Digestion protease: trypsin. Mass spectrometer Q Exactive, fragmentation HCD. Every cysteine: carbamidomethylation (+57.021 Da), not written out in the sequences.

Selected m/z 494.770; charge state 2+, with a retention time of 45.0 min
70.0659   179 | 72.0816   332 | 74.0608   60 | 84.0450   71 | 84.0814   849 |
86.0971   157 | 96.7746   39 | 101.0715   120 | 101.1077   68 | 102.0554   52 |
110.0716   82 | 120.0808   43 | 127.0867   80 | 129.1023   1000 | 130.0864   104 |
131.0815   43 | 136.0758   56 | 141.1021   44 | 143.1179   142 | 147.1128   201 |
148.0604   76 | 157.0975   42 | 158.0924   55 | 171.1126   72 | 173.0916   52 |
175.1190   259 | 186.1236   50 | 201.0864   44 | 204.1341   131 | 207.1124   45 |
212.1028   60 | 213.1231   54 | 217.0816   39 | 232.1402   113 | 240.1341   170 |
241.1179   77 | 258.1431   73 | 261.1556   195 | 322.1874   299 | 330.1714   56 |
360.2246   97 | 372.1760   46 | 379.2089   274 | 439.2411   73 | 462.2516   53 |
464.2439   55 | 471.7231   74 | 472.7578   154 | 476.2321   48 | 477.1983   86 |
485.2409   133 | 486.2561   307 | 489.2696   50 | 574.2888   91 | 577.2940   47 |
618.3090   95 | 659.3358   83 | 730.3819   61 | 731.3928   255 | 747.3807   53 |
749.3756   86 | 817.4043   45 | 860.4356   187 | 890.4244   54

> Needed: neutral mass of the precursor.
Neutral mass = 2 × (m/z − 1.00728) = 987.525 Da.

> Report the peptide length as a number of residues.
9 residues long.

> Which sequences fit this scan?
- KEIEEVGGK | 0.99

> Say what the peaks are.
y1 147.1128
y2 204.1341
y3 261.1556
y4 360.2246
y5 489.2696
y6 618.3090
y7 731.3928
y8 860.4356
b2 258.1431
y1-H2O 129.1023
y1-NH3 130.0864
y2-H2O 186.1236
b2-H2O 240.1341
b2-NH3 241.1179
a1 101.1077
precursor-NH3^2+ 486.2561
int(EIE) 372.1760
imm(V) 72.0816
imm(E-H2O) 84.0450
imm(K-NH3) 84.0814
imm(L/I) 86.0971
imm(E) 102.0554

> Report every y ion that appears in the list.
y1, y2, y3, y4, y5, y6, y7 and y8.

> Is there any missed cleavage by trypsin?
1, after K1.

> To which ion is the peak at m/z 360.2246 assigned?
The signal at m/z 360.2246 corresponds to y4, namely the last 4 residues (VGGK), charge 1+.

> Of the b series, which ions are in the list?
b2.